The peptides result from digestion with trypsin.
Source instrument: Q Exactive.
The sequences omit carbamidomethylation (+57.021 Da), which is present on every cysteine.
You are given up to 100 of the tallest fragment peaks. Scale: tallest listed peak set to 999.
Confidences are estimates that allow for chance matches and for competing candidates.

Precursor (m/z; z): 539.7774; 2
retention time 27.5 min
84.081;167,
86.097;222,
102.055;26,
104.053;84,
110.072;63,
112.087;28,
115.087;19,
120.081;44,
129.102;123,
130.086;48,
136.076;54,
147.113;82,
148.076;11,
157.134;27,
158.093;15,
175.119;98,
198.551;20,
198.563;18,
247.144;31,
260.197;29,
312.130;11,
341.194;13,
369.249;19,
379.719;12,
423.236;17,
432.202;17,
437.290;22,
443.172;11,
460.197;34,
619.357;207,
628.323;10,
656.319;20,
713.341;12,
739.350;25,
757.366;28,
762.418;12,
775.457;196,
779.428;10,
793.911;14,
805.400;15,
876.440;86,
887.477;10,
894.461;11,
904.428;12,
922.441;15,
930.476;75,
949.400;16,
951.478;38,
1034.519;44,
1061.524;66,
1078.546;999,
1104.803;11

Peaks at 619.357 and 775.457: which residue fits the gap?
gap=156.100; residue=arginine (R); residue mass=156.101

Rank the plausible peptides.
MGDRPVTFR
Probability correct: 99%

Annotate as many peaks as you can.
* 104.053 = M immonium
* 112.087 = R-NH3 immonium
* 120.081 = F immonium
* 158.093 = y1-NH3
* 175.119 = y1
* 379.719 = y6-NH3(2+)
* 423.236 = y3
* 432.202 = a4
* 443.172 = b4-NH3
* 460.197 = b4
* 619.357 = y5
* 628.323 = a6
* 656.319 = b6
* 739.350 = b7-H2O
* 757.366 = b7
* 775.457 = y6
* 876.440 = a8
* 904.428 = b8
* 930.476 = y8-NH3
* 1078.546 = prec